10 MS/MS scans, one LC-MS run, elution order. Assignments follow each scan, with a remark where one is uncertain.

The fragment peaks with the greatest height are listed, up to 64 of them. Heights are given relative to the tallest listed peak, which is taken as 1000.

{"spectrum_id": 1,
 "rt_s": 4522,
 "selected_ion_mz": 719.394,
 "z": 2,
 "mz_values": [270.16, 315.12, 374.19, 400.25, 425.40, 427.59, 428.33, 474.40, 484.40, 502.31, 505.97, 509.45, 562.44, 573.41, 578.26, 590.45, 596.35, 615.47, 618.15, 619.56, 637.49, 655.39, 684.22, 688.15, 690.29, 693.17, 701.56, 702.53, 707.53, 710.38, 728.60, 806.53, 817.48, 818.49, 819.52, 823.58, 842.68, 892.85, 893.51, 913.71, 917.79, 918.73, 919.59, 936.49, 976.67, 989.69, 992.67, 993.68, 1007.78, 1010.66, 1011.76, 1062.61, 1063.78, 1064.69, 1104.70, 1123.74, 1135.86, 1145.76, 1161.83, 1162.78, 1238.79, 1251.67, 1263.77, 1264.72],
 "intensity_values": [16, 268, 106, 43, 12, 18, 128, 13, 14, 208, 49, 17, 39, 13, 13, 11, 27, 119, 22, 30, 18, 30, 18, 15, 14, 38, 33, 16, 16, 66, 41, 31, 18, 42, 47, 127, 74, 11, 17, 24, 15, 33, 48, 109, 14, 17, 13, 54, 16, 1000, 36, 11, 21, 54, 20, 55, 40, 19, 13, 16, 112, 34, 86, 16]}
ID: (cam)-AADLPANLIQAQR, probability 75%
Neutral mass: 1436.773 Da
Fragment assignments: 374.19 y3 | 502.31 y4 | 615.47 y5 | 728.60 y6 | 842.68 y7 | 913.71 y8 | 1010.66 y9 | 505.97 y9²⁺ | 1123.74 y10 | 562.44 y10²⁺ | 1238.79 y11 | 655.39 y12²⁺ | 315.12 b3 | 428.33 b4 | 596.35 b6 | 823.58 b8 | 936.49 b9 | 1064.69 b10 | 1135.86 b11 | 1263.77 b12 | 993.68 y9-NH3 | 806.53 b8-NH3 | 918.73 b9-H2O | 919.59 b9-NH3 | 400.25 a4 | 1011.76 y9 isotope | 1264.72 b12 isotope

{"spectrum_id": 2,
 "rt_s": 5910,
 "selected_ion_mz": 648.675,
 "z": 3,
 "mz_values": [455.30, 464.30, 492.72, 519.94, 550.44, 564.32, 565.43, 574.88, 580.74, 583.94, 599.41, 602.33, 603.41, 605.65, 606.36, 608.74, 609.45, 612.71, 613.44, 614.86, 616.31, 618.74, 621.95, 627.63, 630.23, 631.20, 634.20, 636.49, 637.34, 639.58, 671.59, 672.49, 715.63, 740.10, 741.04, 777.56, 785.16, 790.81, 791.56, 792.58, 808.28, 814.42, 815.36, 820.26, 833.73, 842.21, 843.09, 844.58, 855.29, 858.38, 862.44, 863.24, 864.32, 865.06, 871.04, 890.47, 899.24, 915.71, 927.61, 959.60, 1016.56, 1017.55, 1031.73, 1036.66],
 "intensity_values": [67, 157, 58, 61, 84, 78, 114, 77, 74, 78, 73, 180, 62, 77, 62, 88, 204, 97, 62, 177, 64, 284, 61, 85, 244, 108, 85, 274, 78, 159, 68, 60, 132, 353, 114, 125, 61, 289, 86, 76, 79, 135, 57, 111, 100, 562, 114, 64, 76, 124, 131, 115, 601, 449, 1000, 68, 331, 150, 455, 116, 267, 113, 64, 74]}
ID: LRTEGEQLGDELNDLIK at M+1, probability 50%; or LRTEGEQLGDEINDLIK at M+1, probability 50%
Neutral mass: 1943.003 Da (M+1 peak)
Fragment assignments for the first candidate: 602.33 y5 | 715.63 y6 | 844.58 y7 | 959.60 y8 | 1016.56 y9 | 565.43 y10²⁺ | 915.71 y16²⁺ | 814.42 b7 | 927.61 b8 | 464.30 b8²⁺ | 550.44 b10²⁺ | 614.86 b11²⁺ | 671.59 b12²⁺ | 842.21 b15²⁺ | 899.24 b16²⁺ | 603.41 y5 isotope | 815.36 b7 isotope | 1017.55 y9 isotope

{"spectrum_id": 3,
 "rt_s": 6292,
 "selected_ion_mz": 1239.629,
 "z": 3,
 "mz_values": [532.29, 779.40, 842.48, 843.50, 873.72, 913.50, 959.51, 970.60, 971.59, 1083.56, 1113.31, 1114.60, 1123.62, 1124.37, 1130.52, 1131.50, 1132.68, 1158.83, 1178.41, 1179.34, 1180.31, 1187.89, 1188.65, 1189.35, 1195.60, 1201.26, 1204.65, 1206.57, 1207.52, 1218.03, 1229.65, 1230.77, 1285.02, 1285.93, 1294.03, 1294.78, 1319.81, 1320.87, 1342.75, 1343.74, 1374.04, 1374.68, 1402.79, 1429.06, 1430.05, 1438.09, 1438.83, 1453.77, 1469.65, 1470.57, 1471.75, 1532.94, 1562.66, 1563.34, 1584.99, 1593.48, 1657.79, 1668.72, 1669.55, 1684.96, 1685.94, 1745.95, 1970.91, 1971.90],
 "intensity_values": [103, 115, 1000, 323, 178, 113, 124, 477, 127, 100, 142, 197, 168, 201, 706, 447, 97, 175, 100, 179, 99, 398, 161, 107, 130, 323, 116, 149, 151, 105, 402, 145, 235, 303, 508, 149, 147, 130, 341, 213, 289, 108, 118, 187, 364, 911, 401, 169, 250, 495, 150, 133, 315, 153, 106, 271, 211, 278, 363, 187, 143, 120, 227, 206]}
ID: DKHPDADKLSVLNVNVGNDTLQ(deam)IVC(cam)GAPNVEAGQK, probability 35%; or DKHPDADKLSVLNVNVGN(deam)DTLQIVC(cam)GAPNVEAGQK, probability 30%; or DKHPDADKLSVLN(deam)VNVGNDTLQIVC(cam)GAPNVEAGQK, probability 15%; or DKHPDADKLSVLNVN(deam)VGNDTLQIVC(cam)GAPNVEAGQK, probability 15%
Neutral mass: 3715.865 Da
Fragment assignments for the first candidate: 532.29 y5 | 842.48 y8 | 913.50 y9 | 970.60 y10 | 1130.52 y11 | 1229.65 y12 | 1342.75 y13 | 1471.75 y14 | 1685.94 y16 | 1469.65 y28²⁺ | 1562.66 y30²⁺ | 1113.31 y32³⁺ | 1158.83 y33³⁺ | 1201.26 y34³⁺ | 779.40 b7 | 1206.57 b11 | 1319.81 b12 | 1532.94 b14 | 1745.95 b16 | 873.72 b16²⁺ | 1123.62 b21²⁺ | 1187.89 b22²⁺ | 1294.03 b24²⁺ | 1374.04 b25²⁺ | 1402.79 b26²⁺ | 1438.09 b27²⁺ | 1593.48 b30²⁺ | 1657.79 b31²⁺ | 1453.77 y14-H2O | 1114.60 b21-H2O²⁺ | 1179.34 b22-H2O²⁺ | 1584.99 y15 or b30-NH3²⁺ | 843.50 y8 isotope | 971.59 y10 isotope | 1131.50 y11 isotope | 1230.77 y12 isotope | 1320.87 b12 isotope | 1343.74 y13 isotope

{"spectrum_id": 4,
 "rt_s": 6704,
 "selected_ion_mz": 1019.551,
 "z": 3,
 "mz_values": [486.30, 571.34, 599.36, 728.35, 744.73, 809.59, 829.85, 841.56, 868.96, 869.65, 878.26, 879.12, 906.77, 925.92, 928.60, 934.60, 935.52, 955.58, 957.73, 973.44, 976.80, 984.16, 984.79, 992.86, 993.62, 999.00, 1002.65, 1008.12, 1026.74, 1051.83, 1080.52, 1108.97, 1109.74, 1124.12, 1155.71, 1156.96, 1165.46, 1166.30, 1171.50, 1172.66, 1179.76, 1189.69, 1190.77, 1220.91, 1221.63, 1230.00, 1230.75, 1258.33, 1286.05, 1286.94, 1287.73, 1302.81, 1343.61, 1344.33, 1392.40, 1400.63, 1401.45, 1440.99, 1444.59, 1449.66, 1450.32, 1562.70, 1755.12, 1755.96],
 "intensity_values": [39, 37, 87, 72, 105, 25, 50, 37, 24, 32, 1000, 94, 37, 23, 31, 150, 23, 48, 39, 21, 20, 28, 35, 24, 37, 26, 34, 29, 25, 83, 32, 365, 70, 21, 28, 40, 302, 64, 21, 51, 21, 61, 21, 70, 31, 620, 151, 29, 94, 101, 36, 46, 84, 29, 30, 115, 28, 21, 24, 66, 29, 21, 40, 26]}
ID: (cam)-LSNNIEINAYIPGIGHNLQEHSVVLVR, probability 70%
Neutral mass: 3055.631 Da
Fragment assignments: 809.59 y7 | 1179.76 y10 | 744.73 y13²⁺ | 1755.12 y16 | 878.26 y16²⁺ | 934.60 y17²⁺ | 1051.83 y19²⁺ | 1108.97 y20²⁺ | 1165.46 y21²⁺ | 1230.00 y22²⁺ | 1343.61 y24²⁺ | 1400.63 y25²⁺ | 486.30 b4 | 599.36 b5 | 728.35 b6 | 841.56 b7 | 955.58 b8 | 1026.74 b9 | 1189.69 b10 | 1302.81 b11 | 1392.40 b25²⁺ | 1172.66 b10-NH3 | 1286.05 b23²⁺ or y23²⁺ | 1190.77 b10 isotope | 1755.96 y16 isotope

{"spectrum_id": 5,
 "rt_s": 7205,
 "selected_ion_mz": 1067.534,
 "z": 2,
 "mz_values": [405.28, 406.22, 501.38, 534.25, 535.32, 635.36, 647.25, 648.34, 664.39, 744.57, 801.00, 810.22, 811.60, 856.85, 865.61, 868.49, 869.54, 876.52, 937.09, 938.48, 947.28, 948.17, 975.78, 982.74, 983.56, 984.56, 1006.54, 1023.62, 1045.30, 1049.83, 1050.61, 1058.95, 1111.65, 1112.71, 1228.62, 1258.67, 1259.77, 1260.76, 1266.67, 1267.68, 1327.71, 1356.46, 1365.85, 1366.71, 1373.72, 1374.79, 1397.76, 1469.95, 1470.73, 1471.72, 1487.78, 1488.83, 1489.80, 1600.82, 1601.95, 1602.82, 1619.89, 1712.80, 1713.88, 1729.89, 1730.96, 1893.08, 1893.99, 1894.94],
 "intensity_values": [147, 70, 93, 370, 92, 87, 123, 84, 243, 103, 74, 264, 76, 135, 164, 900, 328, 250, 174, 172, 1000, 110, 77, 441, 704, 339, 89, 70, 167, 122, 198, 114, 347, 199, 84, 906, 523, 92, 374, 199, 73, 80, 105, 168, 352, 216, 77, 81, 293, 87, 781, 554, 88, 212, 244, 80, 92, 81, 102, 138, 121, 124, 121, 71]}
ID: (cam)-LAYEINDFKDGFYNIVR, probability 90%
Mods: carbamidomethylation on the N-terminus; Elemental formula: C99H144N24O29; Neutral mass: 2133.053 Da
Fragment assignments: 501.38 y4 | 664.39 y5 | 811.60 y6 | 868.49 y7 | 983.56 y8 | 1111.65 y9 | 1258.67 y10 | 1373.72 y11 | 1487.78 y12 | 744.57 y12²⁺ | 1600.82 y13 | 801.00 y13²⁺ | 1729.89 y14 | 1893.08 y15 | 947.28 y15²⁺ | 982.74 y16²⁺ | 405.28 b3 | 534.25 b4 | 647.25 b5 | 876.52 b7 | 1023.62 b8 | 1266.67 b10 | 1470.73 b12 | 1712.80 y14-NH3 | 1006.54 b8-NH3 | 865.61 y14²⁺ or b14-H2O²⁺ | 535.32 b4 isotope | 869.54 y7 isotope | 984.56 y8 isotope | 1112.71 y9 isotope | 1259.77 y10 isotope | 1267.68 b10 isotope | 1374.79 y11 isotope | 1471.72 b12 isotope | 1488.83 y12 isotope | 1601.95 y13 isotope | 1713.88 y14-NH3 isotope | 1730.96 y14 isotope | 1893.99 y15 isotope

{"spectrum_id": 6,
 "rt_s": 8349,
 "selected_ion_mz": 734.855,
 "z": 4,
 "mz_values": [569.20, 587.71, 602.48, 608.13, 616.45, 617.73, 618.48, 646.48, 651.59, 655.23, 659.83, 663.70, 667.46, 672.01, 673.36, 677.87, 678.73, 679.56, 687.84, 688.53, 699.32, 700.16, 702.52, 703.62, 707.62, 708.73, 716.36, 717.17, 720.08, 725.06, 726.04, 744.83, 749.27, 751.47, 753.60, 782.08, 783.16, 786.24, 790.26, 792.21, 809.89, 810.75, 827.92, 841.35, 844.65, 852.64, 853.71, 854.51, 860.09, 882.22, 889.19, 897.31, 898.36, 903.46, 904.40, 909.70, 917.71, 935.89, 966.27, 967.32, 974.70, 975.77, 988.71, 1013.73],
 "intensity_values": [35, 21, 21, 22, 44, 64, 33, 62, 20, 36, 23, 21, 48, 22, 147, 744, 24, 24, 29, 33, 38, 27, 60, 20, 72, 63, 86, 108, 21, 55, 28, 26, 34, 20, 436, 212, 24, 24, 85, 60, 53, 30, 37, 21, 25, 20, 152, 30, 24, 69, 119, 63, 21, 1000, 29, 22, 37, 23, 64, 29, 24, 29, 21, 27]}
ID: NDPELGK(cam)YWASLGDVFVNDAFGTAHR, probability 35%; or (cam)-NDPELGKYWASLGDVFVNDAFGTAHR, probability 30%
Neutral mass: 2935.391 Da
Fragment assignments for the first candidate: 753.60 y14²⁺ | 853.71 y16²⁺ | 889.19 y17²⁺ | 790.26 y21³⁺ | 903.46 y24³⁺ | 716.36 b12²⁺ or y13-NH3²⁺

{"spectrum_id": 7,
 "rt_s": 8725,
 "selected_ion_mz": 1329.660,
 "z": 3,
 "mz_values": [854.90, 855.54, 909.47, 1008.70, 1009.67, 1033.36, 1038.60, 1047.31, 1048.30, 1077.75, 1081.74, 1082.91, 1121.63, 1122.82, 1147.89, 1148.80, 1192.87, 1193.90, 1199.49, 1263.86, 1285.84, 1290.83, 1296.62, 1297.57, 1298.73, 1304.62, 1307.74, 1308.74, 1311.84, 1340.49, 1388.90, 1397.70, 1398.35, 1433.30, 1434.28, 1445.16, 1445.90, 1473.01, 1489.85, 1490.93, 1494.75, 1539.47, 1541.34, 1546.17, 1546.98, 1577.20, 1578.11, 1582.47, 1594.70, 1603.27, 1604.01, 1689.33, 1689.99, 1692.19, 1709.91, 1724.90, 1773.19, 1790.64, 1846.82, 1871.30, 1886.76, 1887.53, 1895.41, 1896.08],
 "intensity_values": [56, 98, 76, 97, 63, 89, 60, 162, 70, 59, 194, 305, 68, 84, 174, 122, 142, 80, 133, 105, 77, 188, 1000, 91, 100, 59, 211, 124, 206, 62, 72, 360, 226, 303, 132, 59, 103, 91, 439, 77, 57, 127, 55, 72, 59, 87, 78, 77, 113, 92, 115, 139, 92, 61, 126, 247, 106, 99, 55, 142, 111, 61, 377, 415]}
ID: VPPIMAGDQVLANGVIDSDGNVIYTFTDYVN(deam)TKDDVK at M+2, probability 50%; or VPPIMAGDQVLANGVIDSDGN(deam)VIYTFTDYVNTKDDVK at M+2, probability 20%; or VPPIMAGDQVLAN(deam)GVIDSDGNVIYTFTDYVNTKDDVK at M+2, probability 15%
Neutral mass: 3985.958 Da (M+2 peak)
Fragment assignments for the first candidate: 1082.91 y9 | 1298.73 y11 | 1445.90 y12 | 1709.91 y14 | 855.54 y14²⁺ | 1047.31 y18²⁺ | 1311.84 y23²⁺ | 1340.49 y24²⁺ | 1603.27 y29²⁺ | 1846.82 y34²⁺ | 1895.41 y35²⁺ | 1263.86 y35³⁺ | 909.47 b9 | 1008.70 b10 | 1121.63 b11 | 1192.87 b12 | 1009.67 b10 isotope | 1193.90 b12 isotope

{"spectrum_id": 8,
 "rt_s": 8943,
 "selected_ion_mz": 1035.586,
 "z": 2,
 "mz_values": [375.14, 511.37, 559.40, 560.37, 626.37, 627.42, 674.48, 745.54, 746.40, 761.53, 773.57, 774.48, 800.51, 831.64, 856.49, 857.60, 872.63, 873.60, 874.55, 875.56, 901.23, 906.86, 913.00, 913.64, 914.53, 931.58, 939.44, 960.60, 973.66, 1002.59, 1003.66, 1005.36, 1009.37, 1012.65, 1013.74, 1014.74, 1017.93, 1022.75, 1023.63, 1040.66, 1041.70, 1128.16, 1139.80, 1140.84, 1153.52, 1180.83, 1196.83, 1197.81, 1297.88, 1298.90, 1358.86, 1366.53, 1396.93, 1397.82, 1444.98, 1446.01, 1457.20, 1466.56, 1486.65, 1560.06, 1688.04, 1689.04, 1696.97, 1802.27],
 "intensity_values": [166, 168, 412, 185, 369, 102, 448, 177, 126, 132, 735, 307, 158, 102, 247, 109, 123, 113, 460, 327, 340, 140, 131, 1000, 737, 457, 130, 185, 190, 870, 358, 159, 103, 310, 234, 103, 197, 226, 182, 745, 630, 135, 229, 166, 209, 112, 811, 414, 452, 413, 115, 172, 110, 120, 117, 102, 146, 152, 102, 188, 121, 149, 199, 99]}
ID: (cam)-VILQDFTGVPAVVDLASLR, probability 60%
Neutral mass: 2069.157 Da
Fragment assignments: 559.40 y5 | 674.48 y6 | 872.63 y8 | 1040.66 y10 | 1139.80 y11 | 1196.83 y12 | 1297.88 y13 | 1444.98 y14 | 1560.06 y15 | 1688.04 y16 | 901.23 y17²⁺ | 511.37 b4 | 626.37 b5 | 874.55 b7 | 931.58 b8 | 1396.93 b13 | 1022.75 y10-H2O | 856.49 b7-H2O | 913.64 b8-H2O | 1012.65 b9-H2O | 1180.83 b11-H2O | 745.54 a6 | 773.57 y7 or b6 | 560.37 y5 isotope | 627.42 b5 isotope | 875.56 b7 isotope | 914.53 b8-H2O isotope | 1013.74 b9-H2O isotope | 1023.63 y10-H2O isotope | 1140.84 y11 isotope | 1197.81 y12 isotope | 1298.90 y13 isotope | 1397.82 b13 isotope | 1446.01 y14 isotope | 1689.04 y16 isotope

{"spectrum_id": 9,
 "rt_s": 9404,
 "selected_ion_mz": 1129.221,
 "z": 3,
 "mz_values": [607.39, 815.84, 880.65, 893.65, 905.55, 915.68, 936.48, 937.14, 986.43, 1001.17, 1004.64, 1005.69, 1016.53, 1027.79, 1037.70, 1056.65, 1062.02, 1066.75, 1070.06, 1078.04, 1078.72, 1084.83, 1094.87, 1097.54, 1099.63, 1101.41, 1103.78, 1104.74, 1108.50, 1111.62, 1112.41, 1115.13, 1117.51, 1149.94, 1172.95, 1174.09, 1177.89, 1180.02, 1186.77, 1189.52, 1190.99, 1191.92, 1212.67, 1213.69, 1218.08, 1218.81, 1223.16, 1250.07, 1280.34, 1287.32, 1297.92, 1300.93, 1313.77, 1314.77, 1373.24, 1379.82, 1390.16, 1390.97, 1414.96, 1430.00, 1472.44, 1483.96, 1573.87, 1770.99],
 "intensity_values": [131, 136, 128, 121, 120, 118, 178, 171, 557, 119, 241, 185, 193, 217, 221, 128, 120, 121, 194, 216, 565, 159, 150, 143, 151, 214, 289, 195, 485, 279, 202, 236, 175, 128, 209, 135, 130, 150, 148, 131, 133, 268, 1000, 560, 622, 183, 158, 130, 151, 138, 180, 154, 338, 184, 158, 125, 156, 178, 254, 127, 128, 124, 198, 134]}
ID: FGSGWAWLVVNN(deam)GQLEIVTTPNQDNPLTEGK, probability 45%; or FGSGWAWLVVN(deam)NGQLEIVTTPNQDNPLTEGK, probability 15%
Neutral mass: 3384.641 Da
Fragment assignments for the first candidate: 1212.67 y11 | 1313.77 y12 | 1414.96 y13 | 1027.79 y19²⁺ | 1191.92 y22²⁺ | 1297.92 y24²⁺ | 1390.97 y25²⁺ | 905.55 b8 | 1004.64 b9 | 1103.78 b10 | 880.65 b16²⁺ | 937.14 b17²⁺ | 986.43 b18²⁺ | 1078.72 b20-H2O²⁺ | 1005.69 b9 isotope | 1104.74 b10 isotope | 1213.69 y11 isotope

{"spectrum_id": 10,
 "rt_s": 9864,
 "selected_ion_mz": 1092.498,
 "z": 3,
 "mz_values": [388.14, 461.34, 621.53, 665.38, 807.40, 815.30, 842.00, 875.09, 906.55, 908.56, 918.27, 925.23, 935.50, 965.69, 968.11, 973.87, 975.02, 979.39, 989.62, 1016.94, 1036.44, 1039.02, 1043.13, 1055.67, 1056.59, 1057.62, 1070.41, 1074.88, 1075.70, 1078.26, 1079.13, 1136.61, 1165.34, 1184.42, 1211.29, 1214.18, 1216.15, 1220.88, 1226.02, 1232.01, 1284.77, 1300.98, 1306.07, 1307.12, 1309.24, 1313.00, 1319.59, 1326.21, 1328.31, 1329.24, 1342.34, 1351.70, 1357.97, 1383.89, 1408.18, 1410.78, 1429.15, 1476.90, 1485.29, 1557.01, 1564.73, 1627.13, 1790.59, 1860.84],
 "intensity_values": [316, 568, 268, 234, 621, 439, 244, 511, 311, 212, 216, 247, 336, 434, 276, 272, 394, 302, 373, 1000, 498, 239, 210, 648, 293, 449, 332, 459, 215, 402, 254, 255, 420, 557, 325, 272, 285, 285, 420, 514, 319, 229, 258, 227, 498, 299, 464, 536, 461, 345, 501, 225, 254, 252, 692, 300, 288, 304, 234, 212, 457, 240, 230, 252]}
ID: VTDADFDSK(cm)VESGVQLVDFWATWC(cam)GPC(cam)K, probability 35%
Neutral mass: 3274.472 Da
Fragment assignments: 461.34 y4 | 807.40 y6 | 908.56 y7 | 979.39 y8 | 1165.34 y9 | 1070.41 y18²⁺ | 1136.61 b10 | 1184.42 b21²⁺ | 1328.31 b23²⁺ | 1408.18 b24²⁺ | 1485.29 b26²⁺ | 925.23 b17²⁺ or y15-H2O²⁺ | 973.87 b18-H2O²⁺ or b18-NH3²⁺

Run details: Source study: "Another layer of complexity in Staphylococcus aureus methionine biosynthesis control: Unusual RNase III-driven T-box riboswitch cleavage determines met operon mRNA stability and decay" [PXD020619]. In terms of species, the sample is from Staphylococcus aureus subsp. aureus str. Newman. The proteins were cleaved with trypsin. The method of fragmentation was CID. Fragments were measured at unit resolution, so match them within 0.5 m/z.